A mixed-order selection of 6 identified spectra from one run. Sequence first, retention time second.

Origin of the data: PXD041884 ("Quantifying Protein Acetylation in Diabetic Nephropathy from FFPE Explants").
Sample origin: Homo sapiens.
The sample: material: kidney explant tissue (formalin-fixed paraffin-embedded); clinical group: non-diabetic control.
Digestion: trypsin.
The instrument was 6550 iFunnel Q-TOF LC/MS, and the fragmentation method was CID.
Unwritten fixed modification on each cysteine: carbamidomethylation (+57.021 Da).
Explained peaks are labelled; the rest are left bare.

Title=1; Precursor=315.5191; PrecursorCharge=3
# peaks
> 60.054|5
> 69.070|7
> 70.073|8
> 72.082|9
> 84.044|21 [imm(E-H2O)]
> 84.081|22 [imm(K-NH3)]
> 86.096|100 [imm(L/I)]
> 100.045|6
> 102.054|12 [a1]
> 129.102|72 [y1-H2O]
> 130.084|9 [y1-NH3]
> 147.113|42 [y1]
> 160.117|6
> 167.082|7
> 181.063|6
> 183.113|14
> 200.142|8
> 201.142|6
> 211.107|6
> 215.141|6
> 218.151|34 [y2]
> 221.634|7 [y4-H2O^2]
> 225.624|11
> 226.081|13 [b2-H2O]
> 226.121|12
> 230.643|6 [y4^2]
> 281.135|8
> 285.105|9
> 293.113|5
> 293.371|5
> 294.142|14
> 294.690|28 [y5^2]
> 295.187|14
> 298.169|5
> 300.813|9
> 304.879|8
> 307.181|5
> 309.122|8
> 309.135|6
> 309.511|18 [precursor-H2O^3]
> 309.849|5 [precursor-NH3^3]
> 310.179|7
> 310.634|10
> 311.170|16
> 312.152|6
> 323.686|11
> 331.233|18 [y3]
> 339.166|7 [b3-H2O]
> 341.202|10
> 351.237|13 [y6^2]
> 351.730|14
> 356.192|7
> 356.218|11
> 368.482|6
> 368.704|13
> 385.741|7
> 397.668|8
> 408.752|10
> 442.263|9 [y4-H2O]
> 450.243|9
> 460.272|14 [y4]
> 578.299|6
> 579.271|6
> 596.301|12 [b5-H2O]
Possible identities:
#1 ENLKEIAK: 99%
tR = 15.5 min

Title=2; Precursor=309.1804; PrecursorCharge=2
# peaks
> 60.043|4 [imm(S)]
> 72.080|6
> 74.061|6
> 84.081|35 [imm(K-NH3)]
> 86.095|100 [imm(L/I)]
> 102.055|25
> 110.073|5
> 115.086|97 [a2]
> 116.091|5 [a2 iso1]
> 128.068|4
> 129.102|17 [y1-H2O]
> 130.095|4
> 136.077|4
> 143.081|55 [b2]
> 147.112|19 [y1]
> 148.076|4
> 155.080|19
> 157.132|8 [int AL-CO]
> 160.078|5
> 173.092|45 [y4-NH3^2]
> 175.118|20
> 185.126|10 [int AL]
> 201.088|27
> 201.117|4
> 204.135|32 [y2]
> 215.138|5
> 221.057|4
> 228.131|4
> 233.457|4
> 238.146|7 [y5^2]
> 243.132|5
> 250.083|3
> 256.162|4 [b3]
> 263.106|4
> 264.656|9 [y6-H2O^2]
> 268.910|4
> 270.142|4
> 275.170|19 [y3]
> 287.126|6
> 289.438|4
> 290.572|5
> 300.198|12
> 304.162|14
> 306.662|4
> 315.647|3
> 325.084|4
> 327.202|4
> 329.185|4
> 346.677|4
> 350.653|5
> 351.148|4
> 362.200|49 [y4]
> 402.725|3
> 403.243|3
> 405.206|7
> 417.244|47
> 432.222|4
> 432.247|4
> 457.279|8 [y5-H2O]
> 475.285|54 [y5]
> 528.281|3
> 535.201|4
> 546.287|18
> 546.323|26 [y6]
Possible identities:
#1 AALSAGK: 90%
tR = 7.4 min

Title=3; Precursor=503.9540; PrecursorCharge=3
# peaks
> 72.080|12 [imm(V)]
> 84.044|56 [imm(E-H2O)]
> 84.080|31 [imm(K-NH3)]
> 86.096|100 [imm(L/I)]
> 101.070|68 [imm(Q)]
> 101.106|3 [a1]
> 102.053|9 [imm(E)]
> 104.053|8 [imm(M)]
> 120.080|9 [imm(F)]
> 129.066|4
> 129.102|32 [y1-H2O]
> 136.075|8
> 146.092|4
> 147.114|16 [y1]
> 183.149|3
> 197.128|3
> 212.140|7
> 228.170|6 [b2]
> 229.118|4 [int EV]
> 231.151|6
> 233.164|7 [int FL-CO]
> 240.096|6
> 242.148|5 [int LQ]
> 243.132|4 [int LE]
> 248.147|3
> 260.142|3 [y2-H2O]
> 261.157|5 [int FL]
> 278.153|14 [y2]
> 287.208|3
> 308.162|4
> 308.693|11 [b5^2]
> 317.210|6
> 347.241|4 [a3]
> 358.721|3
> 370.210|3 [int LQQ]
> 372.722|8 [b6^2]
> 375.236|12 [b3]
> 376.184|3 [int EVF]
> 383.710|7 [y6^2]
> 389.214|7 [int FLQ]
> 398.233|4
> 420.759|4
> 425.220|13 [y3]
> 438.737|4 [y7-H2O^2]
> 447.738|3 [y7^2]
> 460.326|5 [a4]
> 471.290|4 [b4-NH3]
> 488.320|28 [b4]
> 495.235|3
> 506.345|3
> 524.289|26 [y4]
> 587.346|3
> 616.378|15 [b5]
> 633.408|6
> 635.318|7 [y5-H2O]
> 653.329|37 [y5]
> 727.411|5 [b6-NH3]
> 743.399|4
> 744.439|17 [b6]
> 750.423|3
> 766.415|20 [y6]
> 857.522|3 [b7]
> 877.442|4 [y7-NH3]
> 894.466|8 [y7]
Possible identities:
#1 KVFLQQLEVFMK: 99%
tR = 59.4 min

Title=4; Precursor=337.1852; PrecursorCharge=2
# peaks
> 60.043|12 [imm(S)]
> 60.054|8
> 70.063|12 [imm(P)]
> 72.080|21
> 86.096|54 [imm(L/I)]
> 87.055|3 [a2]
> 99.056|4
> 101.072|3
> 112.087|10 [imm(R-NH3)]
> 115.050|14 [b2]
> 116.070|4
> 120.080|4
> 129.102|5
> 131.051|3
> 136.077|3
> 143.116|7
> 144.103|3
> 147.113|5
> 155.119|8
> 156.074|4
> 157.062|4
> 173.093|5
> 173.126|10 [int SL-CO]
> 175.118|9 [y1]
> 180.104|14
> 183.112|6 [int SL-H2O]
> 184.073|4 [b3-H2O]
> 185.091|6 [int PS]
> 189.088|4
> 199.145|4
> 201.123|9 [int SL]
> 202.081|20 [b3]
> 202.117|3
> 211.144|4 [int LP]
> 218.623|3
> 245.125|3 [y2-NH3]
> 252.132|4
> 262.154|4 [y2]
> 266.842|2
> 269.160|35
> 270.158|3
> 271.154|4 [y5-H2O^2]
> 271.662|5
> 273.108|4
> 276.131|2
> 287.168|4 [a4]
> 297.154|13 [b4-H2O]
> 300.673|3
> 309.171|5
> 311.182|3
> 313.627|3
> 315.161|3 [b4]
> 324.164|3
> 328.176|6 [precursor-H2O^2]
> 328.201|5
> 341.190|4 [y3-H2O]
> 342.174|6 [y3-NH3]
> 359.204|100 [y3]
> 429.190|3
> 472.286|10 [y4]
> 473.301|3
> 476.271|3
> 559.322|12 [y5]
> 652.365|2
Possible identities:
#1 GGSLPSR: 99%
tR = 9.7 min

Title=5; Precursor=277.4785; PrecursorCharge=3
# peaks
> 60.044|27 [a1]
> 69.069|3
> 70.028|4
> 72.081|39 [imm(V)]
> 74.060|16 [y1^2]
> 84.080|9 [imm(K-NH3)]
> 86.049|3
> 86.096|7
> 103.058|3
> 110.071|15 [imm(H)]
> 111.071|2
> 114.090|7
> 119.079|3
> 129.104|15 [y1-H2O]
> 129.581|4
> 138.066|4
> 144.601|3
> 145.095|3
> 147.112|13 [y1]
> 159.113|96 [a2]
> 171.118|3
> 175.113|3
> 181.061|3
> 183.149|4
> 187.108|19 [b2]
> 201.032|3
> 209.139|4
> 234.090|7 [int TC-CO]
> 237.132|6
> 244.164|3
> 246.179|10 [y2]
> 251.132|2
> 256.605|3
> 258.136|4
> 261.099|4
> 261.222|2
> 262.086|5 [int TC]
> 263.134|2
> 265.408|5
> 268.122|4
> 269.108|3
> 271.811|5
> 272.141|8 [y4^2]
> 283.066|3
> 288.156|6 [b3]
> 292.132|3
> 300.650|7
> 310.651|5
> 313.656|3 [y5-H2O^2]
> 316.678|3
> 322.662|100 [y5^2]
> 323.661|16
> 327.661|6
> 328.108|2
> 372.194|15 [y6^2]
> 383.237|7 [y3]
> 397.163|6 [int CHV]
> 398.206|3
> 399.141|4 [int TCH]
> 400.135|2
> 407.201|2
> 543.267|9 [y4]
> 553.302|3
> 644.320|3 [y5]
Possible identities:
#1 SVTCHVK: 99%
tR = 4.8 min

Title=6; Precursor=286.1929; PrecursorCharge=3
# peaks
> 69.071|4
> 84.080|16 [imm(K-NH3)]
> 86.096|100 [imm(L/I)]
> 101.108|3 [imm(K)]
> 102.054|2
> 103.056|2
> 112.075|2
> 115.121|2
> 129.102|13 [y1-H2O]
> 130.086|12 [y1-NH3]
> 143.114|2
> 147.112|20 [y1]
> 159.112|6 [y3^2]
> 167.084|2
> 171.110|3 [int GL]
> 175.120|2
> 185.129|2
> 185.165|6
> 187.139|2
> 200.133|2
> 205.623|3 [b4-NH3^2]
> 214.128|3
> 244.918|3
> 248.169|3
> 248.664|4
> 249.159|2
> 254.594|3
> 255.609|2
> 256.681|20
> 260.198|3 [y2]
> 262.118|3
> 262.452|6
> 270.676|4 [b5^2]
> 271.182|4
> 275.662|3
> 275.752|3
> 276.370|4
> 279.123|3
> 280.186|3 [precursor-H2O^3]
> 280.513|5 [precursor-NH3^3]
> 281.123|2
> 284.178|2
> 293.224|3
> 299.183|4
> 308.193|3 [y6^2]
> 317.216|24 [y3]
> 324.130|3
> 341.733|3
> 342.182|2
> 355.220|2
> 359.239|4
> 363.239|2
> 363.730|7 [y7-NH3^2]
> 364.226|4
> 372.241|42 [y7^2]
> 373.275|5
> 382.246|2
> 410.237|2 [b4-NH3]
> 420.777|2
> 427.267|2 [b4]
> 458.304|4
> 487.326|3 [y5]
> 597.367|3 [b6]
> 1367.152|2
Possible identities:
#1 IKQGLGLK: 99%
tR = 18.4 min